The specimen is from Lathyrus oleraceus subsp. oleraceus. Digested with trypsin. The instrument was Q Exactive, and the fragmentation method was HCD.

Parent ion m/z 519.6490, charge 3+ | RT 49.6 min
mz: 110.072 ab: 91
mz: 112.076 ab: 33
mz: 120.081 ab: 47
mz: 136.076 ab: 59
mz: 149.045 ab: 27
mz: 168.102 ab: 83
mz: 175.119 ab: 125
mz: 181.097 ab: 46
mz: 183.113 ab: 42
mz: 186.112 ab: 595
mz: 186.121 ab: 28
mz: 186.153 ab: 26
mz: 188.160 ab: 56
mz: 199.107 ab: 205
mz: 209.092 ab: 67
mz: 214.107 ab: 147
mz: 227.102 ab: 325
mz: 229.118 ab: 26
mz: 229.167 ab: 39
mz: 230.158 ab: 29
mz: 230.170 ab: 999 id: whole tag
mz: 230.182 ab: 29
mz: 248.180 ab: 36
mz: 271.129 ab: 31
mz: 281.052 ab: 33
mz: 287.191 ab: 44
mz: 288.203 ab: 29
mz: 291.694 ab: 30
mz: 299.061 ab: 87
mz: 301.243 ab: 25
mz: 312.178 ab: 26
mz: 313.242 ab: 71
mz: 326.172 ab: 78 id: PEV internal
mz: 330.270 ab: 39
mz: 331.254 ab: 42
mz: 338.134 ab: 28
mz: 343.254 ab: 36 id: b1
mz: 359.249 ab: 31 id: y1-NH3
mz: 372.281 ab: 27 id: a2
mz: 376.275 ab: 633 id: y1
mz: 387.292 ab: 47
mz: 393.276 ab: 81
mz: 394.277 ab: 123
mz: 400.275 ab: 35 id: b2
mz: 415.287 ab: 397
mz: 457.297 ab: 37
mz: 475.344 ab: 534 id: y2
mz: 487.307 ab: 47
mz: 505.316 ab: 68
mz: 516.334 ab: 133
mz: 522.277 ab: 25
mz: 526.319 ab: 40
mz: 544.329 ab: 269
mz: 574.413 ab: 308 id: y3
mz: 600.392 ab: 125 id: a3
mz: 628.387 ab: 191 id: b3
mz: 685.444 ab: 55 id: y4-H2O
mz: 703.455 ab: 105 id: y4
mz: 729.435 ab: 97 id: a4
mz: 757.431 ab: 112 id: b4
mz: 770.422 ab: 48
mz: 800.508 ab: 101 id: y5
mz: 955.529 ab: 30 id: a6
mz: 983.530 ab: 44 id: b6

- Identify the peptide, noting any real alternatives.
  (tmt)-IGK(succ)EPEVVK(tmt) - probable, 90%